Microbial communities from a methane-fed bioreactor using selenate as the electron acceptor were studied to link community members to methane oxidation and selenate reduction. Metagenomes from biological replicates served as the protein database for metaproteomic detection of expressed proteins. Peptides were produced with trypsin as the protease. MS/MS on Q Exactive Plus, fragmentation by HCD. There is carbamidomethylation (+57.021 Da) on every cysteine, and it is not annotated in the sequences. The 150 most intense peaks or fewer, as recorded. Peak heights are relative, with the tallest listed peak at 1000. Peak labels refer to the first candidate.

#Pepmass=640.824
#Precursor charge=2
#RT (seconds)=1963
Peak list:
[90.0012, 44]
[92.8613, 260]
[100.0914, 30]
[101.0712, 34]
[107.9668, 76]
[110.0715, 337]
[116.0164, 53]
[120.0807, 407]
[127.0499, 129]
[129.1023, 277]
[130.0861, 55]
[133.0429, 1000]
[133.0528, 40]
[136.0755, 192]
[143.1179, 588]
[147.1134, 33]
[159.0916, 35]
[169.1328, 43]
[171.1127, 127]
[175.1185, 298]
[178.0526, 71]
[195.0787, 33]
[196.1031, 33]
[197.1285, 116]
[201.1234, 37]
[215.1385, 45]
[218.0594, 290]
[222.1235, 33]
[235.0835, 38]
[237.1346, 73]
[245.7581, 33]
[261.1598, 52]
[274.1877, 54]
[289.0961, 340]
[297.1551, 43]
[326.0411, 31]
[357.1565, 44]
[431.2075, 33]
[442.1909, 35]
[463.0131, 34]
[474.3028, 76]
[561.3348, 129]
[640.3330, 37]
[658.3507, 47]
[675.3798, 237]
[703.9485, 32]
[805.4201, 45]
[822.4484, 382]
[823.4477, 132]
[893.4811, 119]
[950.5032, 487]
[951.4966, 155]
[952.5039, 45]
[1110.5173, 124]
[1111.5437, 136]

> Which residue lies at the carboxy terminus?
R = arginine.

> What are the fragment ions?
y1 at 175.1185, y2 at 274.1877, y4 at 474.3028, y5 at 561.3348, y6 at 675.3798, y7 at 822.4484, y8 at 893.4811, y9 at 950.5032, b2 at 171.1127, y6-17 at 658.3507, y7-17 at 805.4201, a2 at 143.1179, int(SI) at 201.1234, int(CG) at 218.0594, int(CGA) at 289.0961, imm F at 120.0807, imm C(cam) at 133.0429, y7+i at 823.4477

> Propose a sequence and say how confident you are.
1. GLCGAFNSSIVR | near certain, 99%